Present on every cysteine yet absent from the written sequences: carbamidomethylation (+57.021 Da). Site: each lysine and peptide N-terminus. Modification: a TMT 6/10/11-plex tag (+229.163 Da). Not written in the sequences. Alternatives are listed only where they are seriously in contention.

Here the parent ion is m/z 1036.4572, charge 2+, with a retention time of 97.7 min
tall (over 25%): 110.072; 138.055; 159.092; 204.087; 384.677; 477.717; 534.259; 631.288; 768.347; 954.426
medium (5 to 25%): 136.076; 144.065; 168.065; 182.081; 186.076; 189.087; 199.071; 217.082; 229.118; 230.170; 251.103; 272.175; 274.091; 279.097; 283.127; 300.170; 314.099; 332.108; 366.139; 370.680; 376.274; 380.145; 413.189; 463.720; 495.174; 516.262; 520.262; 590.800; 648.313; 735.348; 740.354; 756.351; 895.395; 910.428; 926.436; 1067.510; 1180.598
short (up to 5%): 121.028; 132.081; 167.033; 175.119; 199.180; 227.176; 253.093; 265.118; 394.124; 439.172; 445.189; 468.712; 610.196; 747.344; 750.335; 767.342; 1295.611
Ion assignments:
ion	m/z
y1 +Y	182.081
y2 +T	283.127
b3 +GND	516.262
b4 +D	631.288
b5 +H	768.347
b6 +W	954.426
b7 +I	1067.510
b7++	534.259
b8 +I	1180.598
b8++	590.800
b9 +D	1295.611
b9++	648.313
b11++ +TD	756.351
b13++ +YD	895.395
y2-H2O	265.118
y3-H2O	380.145
b5-H2O	750.335
b11-H2O++	747.344
a5	740.354
a6	926.436
int(DT-CO)	189.087
int(DT-H2O)	199.071
int(II-CO)	199.180
int(DT)	217.082
int(II)	227.176
int(ID)	229.118
int(DY-CO)	251.103
int(DH)	253.093
int(WI-CO)	272.175
int(DY)	279.097
int(WI)	300.170
int(DTD-H2O)	314.099
int(DTD)	332.108
int(DYD)	394.124
int(DHW)	439.172
int(DTDY)	495.174
imm H	110.072
imm Y	136.076
imm W	159.092
tag ion	230.170
Suggested sequence: GNDDHWIIDTDYDTY (0.99)
Calculated monoisotopic mass: 2070.9010 Da
Error: -0.5 ppm
Neutral mass: 2070.900 Da
Termini: one end was not made by the enzyme
Residues the ladder does not order: G1-D3, T10-D11, Y12-D13

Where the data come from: Sample: Canis lupus familiaris. Conditions of this sample: material: cerebrospinal fluid. The digesting enzyme was trypsin. Instrument used: Q Exactive Plus.